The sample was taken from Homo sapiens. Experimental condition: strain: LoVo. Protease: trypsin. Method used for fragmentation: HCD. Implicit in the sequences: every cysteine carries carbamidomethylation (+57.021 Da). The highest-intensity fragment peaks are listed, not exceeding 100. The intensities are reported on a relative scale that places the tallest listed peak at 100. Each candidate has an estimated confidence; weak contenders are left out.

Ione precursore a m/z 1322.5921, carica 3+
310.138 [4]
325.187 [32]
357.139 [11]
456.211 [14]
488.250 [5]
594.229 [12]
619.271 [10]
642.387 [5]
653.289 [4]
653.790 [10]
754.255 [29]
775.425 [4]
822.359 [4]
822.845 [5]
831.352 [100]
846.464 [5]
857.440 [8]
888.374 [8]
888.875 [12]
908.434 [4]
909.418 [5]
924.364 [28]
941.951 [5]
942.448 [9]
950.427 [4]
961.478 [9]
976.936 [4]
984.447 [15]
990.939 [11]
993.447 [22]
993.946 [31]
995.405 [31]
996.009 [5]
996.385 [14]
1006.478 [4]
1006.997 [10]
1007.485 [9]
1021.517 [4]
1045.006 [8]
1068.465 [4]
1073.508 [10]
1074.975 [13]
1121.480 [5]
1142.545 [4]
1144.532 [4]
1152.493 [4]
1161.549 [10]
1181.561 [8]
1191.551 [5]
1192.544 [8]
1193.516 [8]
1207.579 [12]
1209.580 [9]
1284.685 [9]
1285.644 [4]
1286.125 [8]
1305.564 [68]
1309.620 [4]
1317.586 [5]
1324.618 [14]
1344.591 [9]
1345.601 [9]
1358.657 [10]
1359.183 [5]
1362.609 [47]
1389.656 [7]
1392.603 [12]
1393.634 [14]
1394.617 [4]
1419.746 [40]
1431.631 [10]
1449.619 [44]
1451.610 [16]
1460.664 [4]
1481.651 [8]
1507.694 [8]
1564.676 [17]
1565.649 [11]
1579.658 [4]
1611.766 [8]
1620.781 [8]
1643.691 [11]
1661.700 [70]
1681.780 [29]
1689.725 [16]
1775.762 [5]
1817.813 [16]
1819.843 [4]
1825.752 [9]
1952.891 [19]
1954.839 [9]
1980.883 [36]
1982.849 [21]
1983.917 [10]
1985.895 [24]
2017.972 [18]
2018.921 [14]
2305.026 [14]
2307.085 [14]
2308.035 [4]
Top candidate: GLAPLHWADDDGNPTEQYPLNPN(deam)GSPGGVAGICSCDGR
How sure: almost certain, 99%
PTMs: deamidation on N23
Formula: C167H249N49O60S2
Monoisotopic mass: 3964.7381 Da
Cleavages seen: 18 of 37
Protein: Phosphoribosylformylglycinamidine synthase (PFAS, O15067)
Position in protein: 1253-1290
Order not fixed by the main ion series: L2-W7, G12-N13, P14-E16, P19-L20, P22-N23, P26-V29, G31-I32, S34-R38
Ion assignments: 325.187 [internal PLN], 357.139 [internal PN(deam)GS], 456.211 [internal PTEQ], 488.250 [internal YPLN], 594.229 [y5], 619.271 [internal PTEQY], 653.289 [y13^2+], 754.255 [y6], 775.425 [b7], 822.359 [y17-H2O^2+], 822.845 [y17-NH3^2+], 831.352 [y17^2+], 846.464 [b8], 888.374 [y18^2+], 888.875 [y18^2+ 13C], 909.418 [b17^2+], 924.364 [y8], 961.478 [b9], 984.447 [y20-H2O^2+], 990.939 [b18^2+], 993.447 [y20^2+], 993.946 [y20^2+ 13C], 995.405 [y9], 1074.975 [y21^2+], 1144.532 [b21-NH3^2+], 1191.551 [b11], 1192.544 [b22-H2O^2+], 1305.564 [y13], 1344.591 [b13-H2O], 1345.601 [b13-NH3], 1362.609 [b13], 1392.603 [y14], 1431.631 [y15-H2O], 1449.619 [y15], 1643.691 [y17-H2O], 1661.700 [y17], 1689.725 [b16], 1775.762 [y18], 1817.813 [b17], 1954.839 [y37^2+], 1980.883 [b18], 1985.895 [y20], 2305.026 [b21]